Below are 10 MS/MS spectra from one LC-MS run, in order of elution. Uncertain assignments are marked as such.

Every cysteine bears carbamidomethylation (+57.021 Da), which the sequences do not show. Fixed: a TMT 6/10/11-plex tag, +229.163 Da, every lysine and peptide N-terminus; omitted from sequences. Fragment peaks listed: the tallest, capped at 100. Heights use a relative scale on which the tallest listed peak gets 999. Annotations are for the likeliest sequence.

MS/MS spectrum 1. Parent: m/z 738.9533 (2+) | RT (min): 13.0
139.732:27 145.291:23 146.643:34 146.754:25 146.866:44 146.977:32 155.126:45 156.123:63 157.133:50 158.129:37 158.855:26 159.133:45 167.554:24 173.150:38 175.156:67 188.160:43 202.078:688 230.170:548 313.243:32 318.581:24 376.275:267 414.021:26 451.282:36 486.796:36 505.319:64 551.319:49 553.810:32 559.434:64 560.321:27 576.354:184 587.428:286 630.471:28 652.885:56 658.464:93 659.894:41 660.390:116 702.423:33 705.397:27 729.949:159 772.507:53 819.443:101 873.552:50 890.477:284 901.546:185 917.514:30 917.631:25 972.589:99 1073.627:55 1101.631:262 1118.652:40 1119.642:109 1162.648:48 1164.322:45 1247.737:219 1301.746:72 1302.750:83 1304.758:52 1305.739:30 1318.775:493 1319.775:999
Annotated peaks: 376.275 = y1 +K, 505.319 = y2 +E, 576.354 = y3 +A, 705.397 = y4 +E, 890.477 = y6 +NA, 587.428 = b1 +K, 772.507 = b3 +NA, 901.546 = b4 +E, 451.282 = b4 2+, 972.589 = b5 +A, 486.796 = b5 2+, 1101.631 = b6 +E, 551.319 = b6 2+, 559.434 = a1, 873.552 = a4, 1073.627 = a6, 729.949 = p-H2O 2+, 230.170 = whole tag
Candidates, best first:
1. KNAEAEK (possible)
2. KANEAEK (unlikely)
The order of two neighbouring residues is in doubt.

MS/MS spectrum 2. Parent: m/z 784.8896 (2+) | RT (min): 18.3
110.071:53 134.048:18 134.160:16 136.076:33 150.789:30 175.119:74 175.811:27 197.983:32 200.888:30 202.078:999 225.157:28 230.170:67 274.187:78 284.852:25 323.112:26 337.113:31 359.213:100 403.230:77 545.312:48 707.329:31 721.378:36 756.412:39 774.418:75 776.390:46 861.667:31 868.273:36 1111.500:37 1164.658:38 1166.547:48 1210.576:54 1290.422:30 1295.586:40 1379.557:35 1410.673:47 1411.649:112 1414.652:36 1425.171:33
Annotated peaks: 175.119 = y1 +R, 274.187 = y2 +V, 403.230 = y3 +E, 1111.500 = y9, 1210.576 = y10 +V, 359.213 = b1 +E, 545.312 = b3 +VS, 774.418 = b5 +TQ, 1166.547 = b8 +YND, 1295.586 = b9 +E, 756.412 = b5-H2O, 136.076 = imm Y, 230.170 = whole tag
Candidates, best first:
1. EVSTQYNDEVR (probable)
Calculated mass: 1567.7681 Da
Precursor error: -2.2 ppm
Residues the ladder does not order: T4-Q5, Y6-D8

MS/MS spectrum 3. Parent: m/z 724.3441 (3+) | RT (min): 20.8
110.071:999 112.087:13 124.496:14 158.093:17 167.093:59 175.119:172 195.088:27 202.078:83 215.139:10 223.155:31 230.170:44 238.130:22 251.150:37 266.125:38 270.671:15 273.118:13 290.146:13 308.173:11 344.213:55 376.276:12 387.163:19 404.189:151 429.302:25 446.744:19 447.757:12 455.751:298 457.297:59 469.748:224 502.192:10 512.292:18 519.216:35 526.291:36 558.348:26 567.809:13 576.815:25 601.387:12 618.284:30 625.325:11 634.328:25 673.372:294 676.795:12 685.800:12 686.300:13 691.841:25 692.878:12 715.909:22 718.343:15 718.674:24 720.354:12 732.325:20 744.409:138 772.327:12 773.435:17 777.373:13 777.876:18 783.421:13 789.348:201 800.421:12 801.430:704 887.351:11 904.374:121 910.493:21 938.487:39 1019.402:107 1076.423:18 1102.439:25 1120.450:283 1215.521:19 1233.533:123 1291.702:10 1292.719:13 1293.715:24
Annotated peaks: 175.119 = y1 +R, 290.146 = y2 +D, 404.189 = y3 +N, 519.216 = y4 +D, 618.284 = y5 +V, 732.325 = y6 +N, 789.348 = y7 +G, 904.374 = y8 +D, 1019.402 = y9 +D, 1120.450 = y10 +T, 1233.533 = y11 +L, 685.800 = y12 2+ +H, 344.213 = b1 +N, 457.297 = b2 +I, 558.348 = b3 +T, 673.372 = b4 +D, 744.409 = b5 +A, 801.430 = b6 +G, 938.487 = b7 +H, 469.748 = b7 2+, 526.291 = b8 2+ +L, 576.815 = b9 2+ +T, 634.328 = b10 2+ +D, 691.841 = b11 2+ +D, 720.354 = b12 2+ +G, 777.373 = b13 2+ +N, 158.093 = y1-NH3, 273.118 = y2-NH3, 387.163 = y3-NH3, 502.192 = y4-NH3, 772.327 = y7-NH3, 887.351 = y8-NH3, 1102.439 = y10-H2O, 1215.521 = y11-H2O, 676.795 = y12-H2O 2+, 783.421 = b6-H2O, 567.809 = b9-H2O 2+, 625.325 = b10-H2O 2+, 429.302 = a2, 773.435 = a6, 910.493 = a7, 718.343 = p-H2O 3+, 718.674 = p-NH3 3+, 167.093 = internal GH-CO, 195.088 = internal GH, 215.139 = internal IT, 223.155 = internal HL-CO, 251.150 = internal HL, 266.125 = internal AGH, 308.173 = internal GHL, 110.071 = imm H, 112.087 = imm R-NH3, 230.170 = whole tag, 686.300 = y12 2+ 13C, 777.876 = b13 2+ 13C
Candidates, best first:
1. NITDAGHLTDDGNVDNDR (confident)
Calculated mass: 2170.0090 Da
Precursor error: +0.7 ppm
Residues the ladder does not order: none

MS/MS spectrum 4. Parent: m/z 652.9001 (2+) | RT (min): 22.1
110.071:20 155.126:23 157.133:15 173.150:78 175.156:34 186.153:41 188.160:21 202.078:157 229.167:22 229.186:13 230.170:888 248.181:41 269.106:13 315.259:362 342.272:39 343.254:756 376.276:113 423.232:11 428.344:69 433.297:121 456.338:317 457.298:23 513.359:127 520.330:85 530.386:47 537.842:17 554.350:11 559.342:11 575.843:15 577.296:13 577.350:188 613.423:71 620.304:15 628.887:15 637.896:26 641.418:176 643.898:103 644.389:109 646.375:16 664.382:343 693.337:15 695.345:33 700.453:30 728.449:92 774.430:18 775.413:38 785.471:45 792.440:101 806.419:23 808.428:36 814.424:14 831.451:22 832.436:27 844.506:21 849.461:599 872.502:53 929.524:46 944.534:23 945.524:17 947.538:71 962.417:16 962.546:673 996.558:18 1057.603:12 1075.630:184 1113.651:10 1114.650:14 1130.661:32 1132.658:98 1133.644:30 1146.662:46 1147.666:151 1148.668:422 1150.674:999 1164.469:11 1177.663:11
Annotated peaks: no ion series assigned
Candidates, best first: none found

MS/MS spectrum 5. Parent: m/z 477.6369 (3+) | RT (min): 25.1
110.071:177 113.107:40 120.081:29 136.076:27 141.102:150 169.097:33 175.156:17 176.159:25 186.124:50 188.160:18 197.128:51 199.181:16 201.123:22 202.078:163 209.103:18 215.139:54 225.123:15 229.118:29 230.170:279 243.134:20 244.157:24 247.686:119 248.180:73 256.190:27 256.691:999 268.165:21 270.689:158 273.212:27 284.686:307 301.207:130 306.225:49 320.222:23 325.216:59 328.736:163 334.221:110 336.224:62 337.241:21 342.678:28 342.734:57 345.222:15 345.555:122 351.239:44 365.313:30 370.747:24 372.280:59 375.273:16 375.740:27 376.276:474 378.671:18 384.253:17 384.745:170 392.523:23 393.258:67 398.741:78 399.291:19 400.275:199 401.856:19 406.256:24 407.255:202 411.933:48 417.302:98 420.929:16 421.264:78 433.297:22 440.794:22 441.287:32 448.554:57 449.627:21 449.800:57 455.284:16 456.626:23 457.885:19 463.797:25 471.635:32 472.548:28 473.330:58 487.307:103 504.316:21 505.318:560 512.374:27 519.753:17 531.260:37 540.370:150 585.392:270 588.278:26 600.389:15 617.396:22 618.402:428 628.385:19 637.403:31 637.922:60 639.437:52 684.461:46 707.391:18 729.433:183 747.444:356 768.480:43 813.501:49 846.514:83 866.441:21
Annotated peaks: 376.276 = y1 +K, 505.318 = y2 +E, 618.402 = y3 +I, 747.444 = y4 +E, 846.514 = y5 +V, 487.307 = y2-H2O, 244.157 = y2-H2O 2+, 600.389 = y3-H2O, 729.433 = y4-H2O, 471.635 = p-H2O 3+, 230.170 = whole tag
Candidates, best first:
1. LIEVEIEK (likely)

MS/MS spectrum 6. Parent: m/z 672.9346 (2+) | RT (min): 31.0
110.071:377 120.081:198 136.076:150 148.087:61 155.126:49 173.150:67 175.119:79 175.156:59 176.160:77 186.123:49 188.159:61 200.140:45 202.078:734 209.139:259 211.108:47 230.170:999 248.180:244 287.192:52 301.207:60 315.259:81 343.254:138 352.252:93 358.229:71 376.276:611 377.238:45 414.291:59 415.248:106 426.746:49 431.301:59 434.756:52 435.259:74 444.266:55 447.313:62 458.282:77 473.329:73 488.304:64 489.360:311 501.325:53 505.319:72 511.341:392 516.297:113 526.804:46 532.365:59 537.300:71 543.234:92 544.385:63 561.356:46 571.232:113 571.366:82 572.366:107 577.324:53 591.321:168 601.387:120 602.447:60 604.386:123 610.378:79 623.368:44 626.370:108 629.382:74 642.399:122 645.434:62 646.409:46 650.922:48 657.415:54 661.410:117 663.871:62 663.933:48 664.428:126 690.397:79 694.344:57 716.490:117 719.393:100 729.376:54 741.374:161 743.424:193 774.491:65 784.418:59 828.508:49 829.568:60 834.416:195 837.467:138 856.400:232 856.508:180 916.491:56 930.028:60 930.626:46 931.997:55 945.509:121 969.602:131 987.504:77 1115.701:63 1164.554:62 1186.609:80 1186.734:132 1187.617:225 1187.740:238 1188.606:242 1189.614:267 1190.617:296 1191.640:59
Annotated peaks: 376.276 = y1 +K, 489.360 = y2 +I, 602.447 = y3 +I, 716.490 = y4 +N, 829.568 = y5 +L, 930.626 = y6 +T, 287.192 = b1 +G, 415.248 = b2 +Q, 516.297 = b3 +T, 629.382 = b4 +L, 743.424 = b5 +N, 856.508 = b6 +I, 969.602 = b7 +I, 488.304 = a3, 601.387 = a4, 828.508 = a6, 663.933 = p-H2O 2+, 664.428 = p-NH3 2+, 230.170 = whole tag
Candidates, best first:
1. GQTLNIIK (likely)
2. AGSALNLIK (unlikely)
Different peptides fit this precursor.

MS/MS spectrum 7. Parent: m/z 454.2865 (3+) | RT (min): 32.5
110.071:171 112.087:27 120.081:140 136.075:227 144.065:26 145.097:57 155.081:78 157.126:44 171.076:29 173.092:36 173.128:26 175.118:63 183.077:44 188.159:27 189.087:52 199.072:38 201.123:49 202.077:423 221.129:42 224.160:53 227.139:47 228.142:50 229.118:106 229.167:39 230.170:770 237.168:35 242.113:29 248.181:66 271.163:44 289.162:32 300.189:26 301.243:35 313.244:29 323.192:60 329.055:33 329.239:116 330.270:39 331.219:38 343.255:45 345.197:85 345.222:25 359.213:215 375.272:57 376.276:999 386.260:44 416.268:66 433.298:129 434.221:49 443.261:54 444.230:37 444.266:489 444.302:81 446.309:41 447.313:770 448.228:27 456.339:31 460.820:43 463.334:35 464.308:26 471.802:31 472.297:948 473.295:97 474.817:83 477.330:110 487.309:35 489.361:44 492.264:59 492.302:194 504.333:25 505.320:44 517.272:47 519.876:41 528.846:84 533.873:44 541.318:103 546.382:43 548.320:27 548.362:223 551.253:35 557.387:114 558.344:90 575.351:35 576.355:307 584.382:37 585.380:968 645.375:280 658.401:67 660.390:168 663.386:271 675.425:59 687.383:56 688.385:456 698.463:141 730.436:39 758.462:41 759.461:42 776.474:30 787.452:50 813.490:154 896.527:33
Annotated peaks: 376.276 = y1 +K, 447.313 = y2 +A, 224.160 = y2 2+, 548.362 = y3 +T, 663.386 = y4 +D, 776.474 = y5 +I, 359.213 = b1 +E, 472.297 = b2 +L, 585.380 = b3 +I, 698.463 = b4 +I, 813.490 = b5 +D, 645.375 = y4-H2O, 323.192 = y4-H2O 2+, 758.462 = y5-H2O, 896.527 = b6-H2O, 331.219 = a1, 444.302 = a2, 557.387 = a3, 145.097 = internal TA-CO, 155.081 = internal TA-H2O, 173.092 = internal TA, 201.123 = internal ID-CO, 229.118 = internal ID, 230.170 = whole tag
Candidates, best first:
1. ELIIDTAK (probable)
Calculated mass: 1359.8379 Da
Precursor error: -0.2 ppm
Residues the ladder does not order: none

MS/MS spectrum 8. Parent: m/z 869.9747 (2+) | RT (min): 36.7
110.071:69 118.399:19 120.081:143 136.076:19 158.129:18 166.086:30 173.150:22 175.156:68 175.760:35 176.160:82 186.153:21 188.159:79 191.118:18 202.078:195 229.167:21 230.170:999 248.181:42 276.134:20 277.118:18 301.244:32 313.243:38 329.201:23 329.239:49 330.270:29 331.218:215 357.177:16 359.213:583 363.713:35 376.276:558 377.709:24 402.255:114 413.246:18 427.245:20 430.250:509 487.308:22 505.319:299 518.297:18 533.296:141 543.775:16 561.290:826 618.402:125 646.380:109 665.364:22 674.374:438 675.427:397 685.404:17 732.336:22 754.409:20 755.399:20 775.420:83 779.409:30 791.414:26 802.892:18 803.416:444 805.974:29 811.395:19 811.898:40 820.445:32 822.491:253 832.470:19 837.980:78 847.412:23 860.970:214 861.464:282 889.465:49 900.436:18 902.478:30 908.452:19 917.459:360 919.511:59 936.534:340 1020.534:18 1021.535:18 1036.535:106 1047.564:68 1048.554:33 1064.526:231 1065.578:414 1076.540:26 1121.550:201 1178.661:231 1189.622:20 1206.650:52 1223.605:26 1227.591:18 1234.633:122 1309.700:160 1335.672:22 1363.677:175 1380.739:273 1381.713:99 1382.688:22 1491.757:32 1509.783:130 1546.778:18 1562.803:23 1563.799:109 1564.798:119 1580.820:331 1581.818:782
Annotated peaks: 376.276 = y1 +K, 505.319 = y2 +E, 820.445 = y4 +EW, 1380.739 = y9, 359.213 = b1 +E, 685.404 = b4 +VLN, 832.470 = b5 +F, 919.511 = b6 +S, 1048.554 = b7 +E, 1234.633 = b8 +W, 1363.677 = b9 +E, 487.308 = y2-H2O, 674.374 = y3-NH3, 803.416 = y4-NH3, 889.465 = y5-H2O, 1036.535 = y6-H2O, 902.478 = b6-NH3, 331.218 = a1, 1335.672 = a9, 860.970 = p-H2O 2+, 861.464 = p-NH3 2+, 120.081 = imm F, 230.170 = whole tag
Candidates, best first:
1. EVLNFSEWEK (likely)

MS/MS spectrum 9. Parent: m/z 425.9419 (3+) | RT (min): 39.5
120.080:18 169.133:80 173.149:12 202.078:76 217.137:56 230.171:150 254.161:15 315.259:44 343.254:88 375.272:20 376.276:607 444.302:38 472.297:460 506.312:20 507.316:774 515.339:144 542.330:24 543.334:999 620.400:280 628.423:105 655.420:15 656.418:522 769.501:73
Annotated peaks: 376.276 = y1 +K, 507.316 = y2 +M, 254.161 = y2 2+, 620.400 = y3 +L, 343.254 = b1 +I, 472.297 = b2 +E, 543.334 = b3 +A, 656.418 = b4 +I, 769.501 = b5 +L, 315.259 = a1, 444.302 = a2, 515.339 = a3, 628.423 = a4, 230.171 = whole tag
Candidates, best first:
1. IEAILMK (possible)
2. LEALLMK (possible)
3. LEAILMK (unlikely)
These differ only by I and L, which have the same mass.

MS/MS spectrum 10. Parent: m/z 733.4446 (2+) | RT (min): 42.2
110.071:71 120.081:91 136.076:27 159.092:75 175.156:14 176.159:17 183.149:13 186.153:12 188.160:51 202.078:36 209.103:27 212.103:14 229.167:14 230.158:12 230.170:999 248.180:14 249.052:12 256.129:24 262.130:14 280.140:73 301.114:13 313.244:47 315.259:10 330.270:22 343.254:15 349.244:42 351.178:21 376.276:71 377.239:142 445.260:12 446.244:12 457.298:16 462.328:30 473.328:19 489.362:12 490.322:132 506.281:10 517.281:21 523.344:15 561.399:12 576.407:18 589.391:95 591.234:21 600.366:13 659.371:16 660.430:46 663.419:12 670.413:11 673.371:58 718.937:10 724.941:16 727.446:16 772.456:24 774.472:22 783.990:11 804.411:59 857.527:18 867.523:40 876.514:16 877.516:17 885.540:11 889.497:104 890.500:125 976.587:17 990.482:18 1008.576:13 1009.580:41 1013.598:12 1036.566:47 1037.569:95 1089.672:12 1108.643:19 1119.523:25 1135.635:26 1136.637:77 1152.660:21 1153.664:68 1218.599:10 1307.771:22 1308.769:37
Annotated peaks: 376.276 = y1 +K, 523.344 = y2 +F, 670.413 = y3 +F, 343.254 = b1 +L, 457.298 = b2 +N, 315.259 = a1, 120.081 = imm F, 230.170 = whole tag
Candidates, best first:
1. LNPEIFFK (possible)

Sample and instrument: Source organism: Chryseobacterium sp. P567. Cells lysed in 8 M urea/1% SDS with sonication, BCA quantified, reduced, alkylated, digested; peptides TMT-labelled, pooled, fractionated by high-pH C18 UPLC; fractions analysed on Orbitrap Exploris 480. Experimental condition: strain: WX1; material: cells; time: 24 h; medium: doxycycline degradation medium. The enzyme used for digestion was trypsin. Peptides were fragmented with HCD and the spectra were recorded on Orbitrap Exploris 480.